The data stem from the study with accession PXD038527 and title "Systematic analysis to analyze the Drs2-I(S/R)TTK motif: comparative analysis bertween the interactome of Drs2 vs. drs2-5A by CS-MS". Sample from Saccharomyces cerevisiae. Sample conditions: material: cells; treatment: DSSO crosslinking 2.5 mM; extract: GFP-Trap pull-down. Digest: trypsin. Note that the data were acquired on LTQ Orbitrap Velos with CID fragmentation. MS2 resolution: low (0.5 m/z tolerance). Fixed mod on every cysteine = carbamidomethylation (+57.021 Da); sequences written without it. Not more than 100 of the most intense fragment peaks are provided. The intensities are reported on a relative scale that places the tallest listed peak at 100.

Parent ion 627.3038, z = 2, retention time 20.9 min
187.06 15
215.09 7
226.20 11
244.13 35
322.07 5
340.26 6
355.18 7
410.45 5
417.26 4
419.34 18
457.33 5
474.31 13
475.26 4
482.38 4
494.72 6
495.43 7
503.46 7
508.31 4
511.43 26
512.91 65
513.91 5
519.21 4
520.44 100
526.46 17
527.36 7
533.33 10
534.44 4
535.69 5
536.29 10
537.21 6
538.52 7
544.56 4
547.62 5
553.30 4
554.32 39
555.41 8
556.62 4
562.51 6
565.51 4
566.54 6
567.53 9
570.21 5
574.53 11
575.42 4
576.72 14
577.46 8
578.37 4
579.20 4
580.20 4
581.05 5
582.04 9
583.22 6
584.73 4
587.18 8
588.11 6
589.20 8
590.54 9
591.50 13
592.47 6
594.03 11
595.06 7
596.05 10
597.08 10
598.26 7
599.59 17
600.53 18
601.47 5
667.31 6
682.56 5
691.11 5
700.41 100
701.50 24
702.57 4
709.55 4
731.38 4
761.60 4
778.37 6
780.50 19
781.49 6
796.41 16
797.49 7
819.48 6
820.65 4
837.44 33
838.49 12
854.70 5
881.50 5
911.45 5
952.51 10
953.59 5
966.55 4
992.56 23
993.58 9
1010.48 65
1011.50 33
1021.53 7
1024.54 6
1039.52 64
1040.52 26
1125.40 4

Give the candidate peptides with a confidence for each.
1. TISDHPETEPK (confident, 99%)

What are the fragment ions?
187.06 -> a2, 215.09 -> b2, 226.20 -> y2-H2O, 244.13 -> y2, 417.26 -> b4, 419.34 -> y7++, 457.33 -> y4-NH3, 474.31 -> y4, 475.26 -> y4 isotope, 511.43 -> y9-H2O++, 520.44 -> y9++, 536.29 -> b5-H2O, 554.32 -> b5, 555.41 -> b5 isotope, 700.41 -> y6, 701.50 -> y6 isotope, 780.50 -> b7, 781.49 -> b7 isotope, 819.48 -> y7-H2O, 837.44 -> y7, 838.49 -> y7 isotope, 881.50 -> b8, 952.51 -> y8, 953.59 -> y8 isotope, 992.56 -> b9-H2O, 993.58 -> b9-H2O isotope, 1010.48 -> b9, 1011.50 -> b9 isotope, 1021.53 -> y9-H2O, 1039.52 -> y9, 1040.52 -> y9 isotope

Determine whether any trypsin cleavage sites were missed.
No missed cleavages.

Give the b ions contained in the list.
b2, b4, b5, b7, b8 and b9.

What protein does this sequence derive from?
Alpha-glucosidase MAL32 (MAL32, P38158), residues 2 to 12 (not unique: other genes encoding it, 1).